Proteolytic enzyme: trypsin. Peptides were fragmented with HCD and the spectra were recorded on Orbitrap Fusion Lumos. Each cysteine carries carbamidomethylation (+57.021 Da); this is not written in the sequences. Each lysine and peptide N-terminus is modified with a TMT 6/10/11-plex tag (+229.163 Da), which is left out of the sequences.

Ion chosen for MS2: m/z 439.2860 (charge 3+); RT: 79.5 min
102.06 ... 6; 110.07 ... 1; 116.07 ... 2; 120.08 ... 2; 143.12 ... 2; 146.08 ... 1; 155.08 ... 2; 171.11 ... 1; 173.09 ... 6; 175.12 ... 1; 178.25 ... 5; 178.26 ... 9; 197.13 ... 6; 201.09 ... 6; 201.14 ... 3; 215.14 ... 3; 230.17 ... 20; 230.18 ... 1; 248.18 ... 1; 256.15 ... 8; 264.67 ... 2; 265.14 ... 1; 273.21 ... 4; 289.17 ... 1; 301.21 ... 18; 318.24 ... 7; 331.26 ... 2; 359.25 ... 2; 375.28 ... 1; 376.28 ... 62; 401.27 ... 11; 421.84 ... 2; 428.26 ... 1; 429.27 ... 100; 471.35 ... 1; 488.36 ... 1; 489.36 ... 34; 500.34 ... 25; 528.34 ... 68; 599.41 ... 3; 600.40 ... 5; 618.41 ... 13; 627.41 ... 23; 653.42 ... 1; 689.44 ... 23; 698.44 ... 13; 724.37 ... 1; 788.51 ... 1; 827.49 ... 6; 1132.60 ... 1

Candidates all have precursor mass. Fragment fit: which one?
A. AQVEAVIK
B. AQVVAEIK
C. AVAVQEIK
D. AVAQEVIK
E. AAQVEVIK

Candidate B, AQVVAEIK. The counts of b and y ions that match are 7 for A, 11 for B, 6 for C, 4 for D and 4 for E.

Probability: 99%
Peak labels: 376.28 [y1], 489.36 [y2], 618.41 [y3], 689.44 [y4], 788.51 [y5], 301.21 [b1], 429.27 [b2], 528.34 [b3], 627.41 [b4], 698.44 [b5], 827.49 [b6], 359.25 [y1-NH3], 471.35 [y2-H2O], 600.40 [y3-H2O], 273.21 [a1], 401.27 [a2], 500.34 [a3], 599.41 [a4], 143.12 [int(VA-CO)], 171.11 [int(VA)], 173.09 [int(AE-CO)], 201.09 [int(AE)], 102.06 [imm E], 230.17 [whole tag]